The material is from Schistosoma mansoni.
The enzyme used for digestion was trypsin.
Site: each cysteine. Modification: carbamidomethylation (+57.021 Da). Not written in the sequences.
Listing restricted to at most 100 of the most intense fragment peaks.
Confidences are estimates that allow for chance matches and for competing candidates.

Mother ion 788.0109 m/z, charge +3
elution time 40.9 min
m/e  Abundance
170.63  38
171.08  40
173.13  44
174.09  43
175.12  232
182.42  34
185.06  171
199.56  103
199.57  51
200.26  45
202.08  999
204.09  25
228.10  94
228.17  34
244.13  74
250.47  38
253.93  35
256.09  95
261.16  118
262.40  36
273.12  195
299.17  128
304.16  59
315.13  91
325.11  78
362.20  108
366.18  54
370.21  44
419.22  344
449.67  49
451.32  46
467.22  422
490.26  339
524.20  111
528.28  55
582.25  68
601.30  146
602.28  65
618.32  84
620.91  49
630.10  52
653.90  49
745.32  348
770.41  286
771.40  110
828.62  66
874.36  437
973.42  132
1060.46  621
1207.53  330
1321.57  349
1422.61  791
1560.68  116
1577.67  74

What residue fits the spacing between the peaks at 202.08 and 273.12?
That is a gap of 71.04, so it matches alanine (A) (residue mass 71.04).

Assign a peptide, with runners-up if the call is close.
SNASTVNEHTNFSVEYDYER - 0.99

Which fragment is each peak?
mz,ion
174.09,a2
175.12,y1
185.06,b2-NH3
202.08,b2
256.09,b3-NH3
273.12,b3
304.16,y2
467.22,y3
582.25,y4
745.32,y5
874.36,y6
973.42,y7
1060.46,y8
1207.53,y9
1321.57,y10
1422.61,y11

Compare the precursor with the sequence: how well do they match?
Compared with the calculated m/z (788.0121), the error amounts to -1.6 ppm.